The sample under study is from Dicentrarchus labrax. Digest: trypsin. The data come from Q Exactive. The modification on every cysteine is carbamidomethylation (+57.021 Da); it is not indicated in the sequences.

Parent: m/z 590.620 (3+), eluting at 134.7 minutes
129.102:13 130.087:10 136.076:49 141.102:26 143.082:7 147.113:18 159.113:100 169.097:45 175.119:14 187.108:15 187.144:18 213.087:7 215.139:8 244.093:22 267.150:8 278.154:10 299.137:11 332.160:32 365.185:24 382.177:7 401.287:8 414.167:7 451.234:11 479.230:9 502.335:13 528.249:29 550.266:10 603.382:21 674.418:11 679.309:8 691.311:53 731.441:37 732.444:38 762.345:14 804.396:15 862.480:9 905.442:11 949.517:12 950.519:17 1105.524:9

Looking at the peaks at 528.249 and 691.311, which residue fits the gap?
They sit 163.062 apart, and that matches tyrosine (Y) (residue mass 163.063).

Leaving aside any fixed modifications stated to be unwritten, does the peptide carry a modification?
Yes, the following: oxidation on M14.

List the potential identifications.
SVPAYFAETLYYAM[Oxidation]K (prob. 0.99)

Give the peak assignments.
147.113 y1
365.185 y3
528.249 y4
691.311 y5
804.396 y6
905.442 y7
1105.524 y9
187.108 b2
129.102 y1-H2O
130.087 y1-NH3
169.097 b2-H2O
159.113 a2
187.144 int. TL-CO
215.139 int. TL
332.160 int. PAY
382.177 int. AYF
479.230 int. PAYF
550.266 int. PAYFA
679.309 int. PAYFAE
136.076 imm. Y

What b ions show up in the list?
b2.

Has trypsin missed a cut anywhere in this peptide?
None.

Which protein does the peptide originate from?
Annexin (anxa5b, A0A8C4I3G3), residues 242 to 256.

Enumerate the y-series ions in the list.
y1, y3, y4, y5, y6, y7 and y9.